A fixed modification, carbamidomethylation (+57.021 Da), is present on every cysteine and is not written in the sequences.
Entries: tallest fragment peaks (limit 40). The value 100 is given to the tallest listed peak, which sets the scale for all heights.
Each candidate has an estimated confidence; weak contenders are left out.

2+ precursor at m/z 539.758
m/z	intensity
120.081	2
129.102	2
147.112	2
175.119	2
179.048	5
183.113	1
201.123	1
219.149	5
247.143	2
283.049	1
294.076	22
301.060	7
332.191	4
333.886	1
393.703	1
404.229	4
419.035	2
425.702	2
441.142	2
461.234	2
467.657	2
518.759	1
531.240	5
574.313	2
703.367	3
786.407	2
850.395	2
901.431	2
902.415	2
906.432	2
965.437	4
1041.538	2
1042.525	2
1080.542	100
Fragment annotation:
531.240 precursor-NH3++
332.191 y3
703.367 y6
147.112 y1
425.702 y7++
850.395 y7
574.313 y5
461.234 y4
129.102 y1-H2O
393.703 y7-CH4SO++
201.123 a2
Peptide candidates:
1) LDM[Oxidation]EIEGQK	90%
PTMs: oxidation on M3; Formula: C44H75N11O18S; Intensity explained: 13%; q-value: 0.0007; Stretches of unproven order: L1-D2, G7-Q8

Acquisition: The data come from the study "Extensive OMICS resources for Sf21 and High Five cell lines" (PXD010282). Species in the dataset: Spodoptera frugiperda and Trichoplusia ni. The sample: strain: High Five; material: cells; extract: tryptic peptides, high pH reversed-phase prefractionated; method: MaxQuant Andromeda peak list, HCD FTMS. Digestion protease: trypsin. Multiply charged fragments may be listed at their singly charged m/z, since the data were charge-deconvoluted.